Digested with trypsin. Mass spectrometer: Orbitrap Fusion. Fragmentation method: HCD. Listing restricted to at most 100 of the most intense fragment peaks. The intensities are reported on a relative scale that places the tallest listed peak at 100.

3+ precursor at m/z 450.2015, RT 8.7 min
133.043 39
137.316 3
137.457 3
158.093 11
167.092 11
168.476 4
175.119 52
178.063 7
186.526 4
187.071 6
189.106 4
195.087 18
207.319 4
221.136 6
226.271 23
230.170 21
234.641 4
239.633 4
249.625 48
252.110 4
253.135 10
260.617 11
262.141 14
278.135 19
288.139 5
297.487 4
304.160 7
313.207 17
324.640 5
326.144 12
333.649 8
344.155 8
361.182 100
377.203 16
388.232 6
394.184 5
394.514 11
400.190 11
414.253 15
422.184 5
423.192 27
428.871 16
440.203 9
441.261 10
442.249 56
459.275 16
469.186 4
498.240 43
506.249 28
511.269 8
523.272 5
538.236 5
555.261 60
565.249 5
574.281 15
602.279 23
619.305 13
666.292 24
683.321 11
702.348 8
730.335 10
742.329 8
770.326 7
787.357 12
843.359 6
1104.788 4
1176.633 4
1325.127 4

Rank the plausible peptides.
[TMT6plex]-M[Oxidation]EC[Carbamidomethyl]QGHGER
P(correct): 99%

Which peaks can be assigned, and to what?
* 133.043 = immonium C(cam)
* 158.093 = y1-NH3
* 167.092 = int. GH-CO
* 175.119 = y1
* 187.071 = int. GE
* 195.087 = int. GH
* 230.170 = whole tag
* 249.625 = y4^2
* 252.110 = int. GHG
* 278.135 = y5^2
* 304.160 = y2
* 333.649 = y6-NH3^2
* 344.155 = y3-NH3
* 361.182 = y3
* 377.203 = b1
* 422.184 = y7^2
* 428.871 = precursor-CH4SO^3
* 442.249 = b2-CH4SO
* 498.240 = y4
* 506.249 = b2
* 538.236 = y5-NH3
* 555.261 = y5
* 602.279 = b3-CH4SO
* 666.292 = y6-NH3
* 683.321 = y6
* 730.335 = b4-CH4SO
* 787.357 = b5-CH4SO
* 843.359 = y7

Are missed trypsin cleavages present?
The peptide contains none.

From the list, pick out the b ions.
b1 and b2.

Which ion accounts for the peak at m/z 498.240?
At m/z 498.240 the ion is y4, which denotes the last 4 residues (HGER), charge 1+.